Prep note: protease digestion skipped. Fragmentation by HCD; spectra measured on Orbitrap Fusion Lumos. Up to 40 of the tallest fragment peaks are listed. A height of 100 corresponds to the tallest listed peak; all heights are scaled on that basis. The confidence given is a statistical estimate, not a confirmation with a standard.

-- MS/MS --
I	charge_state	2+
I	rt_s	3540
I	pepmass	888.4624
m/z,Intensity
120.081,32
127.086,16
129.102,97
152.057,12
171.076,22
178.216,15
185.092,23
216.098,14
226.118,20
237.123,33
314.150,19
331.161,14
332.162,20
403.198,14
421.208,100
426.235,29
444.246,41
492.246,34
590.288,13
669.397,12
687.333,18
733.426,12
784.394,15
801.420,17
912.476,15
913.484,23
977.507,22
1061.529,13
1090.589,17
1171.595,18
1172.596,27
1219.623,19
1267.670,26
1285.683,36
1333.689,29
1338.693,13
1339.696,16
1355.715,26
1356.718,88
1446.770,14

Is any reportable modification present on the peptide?
No modification to report.

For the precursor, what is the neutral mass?
In daltons, 1774.910, from (m/z − 1.00728) × 2.

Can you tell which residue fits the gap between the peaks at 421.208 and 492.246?
Gap 71.038: alanine (A), residue mass 71.037.

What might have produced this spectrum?
SDKLNEINEKIAPSFA 99%

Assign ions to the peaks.
120.08 (imm F) | 237.12 (y2) | 314.15 (internal-PSF-H2O) | 331.16 (b3) | 332.16 (internal-PSF) | 403.20 (y4-H2O) | 421.21 (y4) | 426.24 (b4-H2O) | 444.25 (b4) | 492.25 (y5) | 687.33 (b6) | 733.43 (y7) | 1171.60 (b10) | 1338.69 (b12-NH3) | 1339.70 (b12-NH3 M+1) | 1355.72 (b12)

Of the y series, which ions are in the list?
y2, y4, y5 and y7.

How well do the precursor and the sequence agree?
m/z calculated: 888.4623. Resulting error: +0.1 ppm.

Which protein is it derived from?
Carbamoyl-phosphate synthase [ammonia], mitochondrial (CPS1, P31327), residues 551 to 566.